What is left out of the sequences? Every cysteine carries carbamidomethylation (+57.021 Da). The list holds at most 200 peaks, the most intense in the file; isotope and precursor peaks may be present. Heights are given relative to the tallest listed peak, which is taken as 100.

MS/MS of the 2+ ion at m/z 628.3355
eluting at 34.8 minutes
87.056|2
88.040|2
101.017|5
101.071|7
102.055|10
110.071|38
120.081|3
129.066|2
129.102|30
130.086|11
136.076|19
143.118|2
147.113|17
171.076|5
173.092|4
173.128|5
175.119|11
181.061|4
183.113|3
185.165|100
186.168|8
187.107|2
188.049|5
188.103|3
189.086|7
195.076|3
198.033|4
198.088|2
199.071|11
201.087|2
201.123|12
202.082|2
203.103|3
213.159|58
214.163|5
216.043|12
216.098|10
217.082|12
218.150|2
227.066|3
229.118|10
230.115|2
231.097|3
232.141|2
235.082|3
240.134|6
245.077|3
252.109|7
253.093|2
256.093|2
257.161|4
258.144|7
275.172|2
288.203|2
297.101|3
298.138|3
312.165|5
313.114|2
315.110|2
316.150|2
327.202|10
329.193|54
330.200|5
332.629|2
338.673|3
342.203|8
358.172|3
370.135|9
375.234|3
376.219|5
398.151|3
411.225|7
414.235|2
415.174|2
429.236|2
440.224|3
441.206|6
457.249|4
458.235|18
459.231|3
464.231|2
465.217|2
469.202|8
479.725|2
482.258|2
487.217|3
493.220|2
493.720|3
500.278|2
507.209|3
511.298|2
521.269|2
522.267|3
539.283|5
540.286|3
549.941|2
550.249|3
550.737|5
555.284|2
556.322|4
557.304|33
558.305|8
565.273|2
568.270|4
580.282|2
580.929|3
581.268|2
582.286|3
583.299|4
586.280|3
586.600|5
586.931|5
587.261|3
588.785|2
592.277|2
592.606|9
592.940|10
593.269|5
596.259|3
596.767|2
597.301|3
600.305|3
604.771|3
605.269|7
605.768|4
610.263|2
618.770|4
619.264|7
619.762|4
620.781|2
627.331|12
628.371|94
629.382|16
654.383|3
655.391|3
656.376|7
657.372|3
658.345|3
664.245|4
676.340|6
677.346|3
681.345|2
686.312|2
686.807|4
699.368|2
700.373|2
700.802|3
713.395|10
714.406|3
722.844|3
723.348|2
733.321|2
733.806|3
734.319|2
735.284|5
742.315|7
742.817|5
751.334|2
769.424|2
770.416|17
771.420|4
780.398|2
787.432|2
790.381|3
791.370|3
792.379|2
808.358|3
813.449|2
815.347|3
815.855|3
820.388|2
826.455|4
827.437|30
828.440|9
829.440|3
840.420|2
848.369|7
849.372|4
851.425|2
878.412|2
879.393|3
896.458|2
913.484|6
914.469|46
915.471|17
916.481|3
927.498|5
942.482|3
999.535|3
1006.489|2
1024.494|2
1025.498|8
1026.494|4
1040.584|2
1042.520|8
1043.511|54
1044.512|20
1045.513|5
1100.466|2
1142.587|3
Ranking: {"LVESGGGVVQ(+0.98)PGR": "99%"}
Elemental formula: C53H90N16O19 | Bond coverage: 12 of 12 | Order taken from the database: none
Annotation: {"175.119": "y1", "232.141": "y2", "329.193": "y3", "458.235": "y4", "557.304": "y5", "656.376": "y6", "713.395": "y7", "770.416": "y8", "827.437": "y9", "914.469": "y10", "1043.511": "y11", "1142.587": "y12", "213.159": "b2", "342.203": "b3", "429.236": "b4", "600.305": "b7", "699.368": "b8", "312.165": "y3-NH3", "440.224": "y4-H2O", "441.206": "y4-NH3", "896.458": "y10-H2O", "1025.498": "y11-H2O", "411.225": "b4-H2O", "582.286": "b7-H2O", "185.165": "a2", "189.086": "ES-CO internal", "199.071": "ES-H2O internal", "201.123": "VE-CO internal", "202.082": "SGG internal", "217.082": "ES internal", "229.118": "VE internal", "298.138": "VES-H2O internal", "316.150": "VES internal", "102.055": "Imm-E", "186.168": "a2 13C", "214.163": "b2 13C", "330.200": "y3 13C", "558.305": "y5 13C", "771.420": "y8 13C", "828.440": "y9 13C", "829.440": "y9 13C2", "915.471": "y10 13C", "916.481": "y10 13C2", "1026.494": "y11-H2O 13C", "1044.512": "y11 13C", "1045.513": "y11 13C2"}

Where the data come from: Organism: Homo sapiens. Sample details: material: serum antibodies; clinical group: pemphigus; extract: desmoglein affinity column unbound fraction; method: LC-MS/MS, Q Exactive Plus. Fragment ions were generated by HCD.